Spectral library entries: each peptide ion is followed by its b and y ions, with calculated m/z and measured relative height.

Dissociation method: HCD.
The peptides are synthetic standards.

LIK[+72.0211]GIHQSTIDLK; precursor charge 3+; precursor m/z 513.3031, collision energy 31
<peaks>
147.113(858) "y1"
227.175(473) "b2"
260.197(1000) "y2"
375.224(77) "y3"
427.292(10) "b3"
431.761(40) "b7²⁺"
471.256(450) "y8²⁺"
475.277(49) "b8²⁺"
484.313(145) "b4"
488.308(79) "y4"
556.309(146) "y10²⁺"
589.356(51) "y5"
656.367(967) "y11²⁺"
676.388(153) "y6"
696.398(11) "b12²⁺"
712.909(130) "y12²⁺"
734.456(7) "b6"
804.446(165) "y7"
941.505(52) "y8"
949.547(17) "b8"
1054.589(63) "y9"
1111.611(19) "y10"
</peaks>

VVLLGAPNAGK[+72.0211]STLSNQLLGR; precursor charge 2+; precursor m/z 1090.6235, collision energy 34
<peaks>
175.119(378) "y1"
199.144(382) "b2"
232.140(192) "y2"
312.228(307) "b3"
345.224(128) "y3"
458.309(86) "y4"
553.371(70) "b6"
586.367(52) "y5"
700.410(65) "y6"
787.442(196) "y7"
814.442(224) "y15²⁺"
900.526(102) "y8"
1001.574(171) "y9"
1088.606(370) "y10"
1288.722(156) "y11"
1345.743(444) "y12"
1416.781(105) "y13"
1530.823(55) "y14"
1627.876(1000) "y15"
1698.913(83) "y16"
1755.935(240) "y17"
</peaks>

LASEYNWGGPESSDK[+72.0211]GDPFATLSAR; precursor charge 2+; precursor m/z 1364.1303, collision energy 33
<peaks>
175.119(89) "y1"
185.128(21) "b2"
246.156(82) "y2"
333.188(160) "y3"
401.203(26) "b4"
446.272(97) "y4"
547.320(170) "y5"
618.357(148) "y6"
678.309(45) "b6"
862.478(1000) "y8"
864.389(39) "b7"
977.505(35) "y9"
1034.526(93) "y10"
1234.643(131) "y11"
1349.670(39) "y12"
1436.702(52) "y13"
1523.734(77) "y14"
1749.829(40) "y16"
1806.850(59) "y17"
1863.872(96) "y18"
</peaks>